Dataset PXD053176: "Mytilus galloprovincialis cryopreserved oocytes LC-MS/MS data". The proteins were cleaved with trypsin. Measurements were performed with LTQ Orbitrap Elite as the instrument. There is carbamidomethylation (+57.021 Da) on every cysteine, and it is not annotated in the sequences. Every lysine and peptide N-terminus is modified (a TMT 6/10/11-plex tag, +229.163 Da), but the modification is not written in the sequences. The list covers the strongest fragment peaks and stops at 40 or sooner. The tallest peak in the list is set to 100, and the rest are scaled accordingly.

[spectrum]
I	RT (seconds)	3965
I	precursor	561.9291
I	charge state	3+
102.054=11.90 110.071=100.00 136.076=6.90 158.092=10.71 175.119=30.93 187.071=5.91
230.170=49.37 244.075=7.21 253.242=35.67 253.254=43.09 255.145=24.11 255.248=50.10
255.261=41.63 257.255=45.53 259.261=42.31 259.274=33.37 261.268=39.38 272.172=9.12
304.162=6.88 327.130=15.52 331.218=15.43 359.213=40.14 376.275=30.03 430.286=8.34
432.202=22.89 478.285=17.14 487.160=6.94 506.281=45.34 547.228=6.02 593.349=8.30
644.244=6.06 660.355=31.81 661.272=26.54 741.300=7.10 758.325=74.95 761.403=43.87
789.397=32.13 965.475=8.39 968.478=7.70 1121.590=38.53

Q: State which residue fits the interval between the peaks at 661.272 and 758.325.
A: Gap of 97.053 observed, consistent with residue mass 97.053 for proline (P).

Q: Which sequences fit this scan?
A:
  EFPGEHPNDCPR	99%

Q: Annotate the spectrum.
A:
* 110.071 = Imm-H
* 758.325 = y6
* 230.170 = cleaved tag
* 506.281 = b2
* 761.403 = a5
* 359.213 = b1
* 789.397 = b5
* 660.355 = b4
* 175.119 = y1
* 661.272 = y5
* 255.145 = y2-NH3
* 432.202 = y3
* 478.285 = a2
* 327.130 = int. PND
* 331.218 = a1
* 102.054 = Imm-E
* 158.092 = y1-NH3
* 272.172 = y2
* 741.300 = y6-NH3
* 487.160 = int. PNDC
* 644.244 = y5-NH3
* 547.228 = y4
* 187.071 = int. GE

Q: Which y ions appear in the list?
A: y1, y2, y3, y4, y5 and y6.

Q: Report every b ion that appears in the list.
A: b1, b2, b4 and b5.

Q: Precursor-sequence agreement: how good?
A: Computed m/z 561.9297, giving -1.1 ppm error.

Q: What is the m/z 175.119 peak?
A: Peak at m/z 175.119, assigned y1: the last residue (R), charge 1+.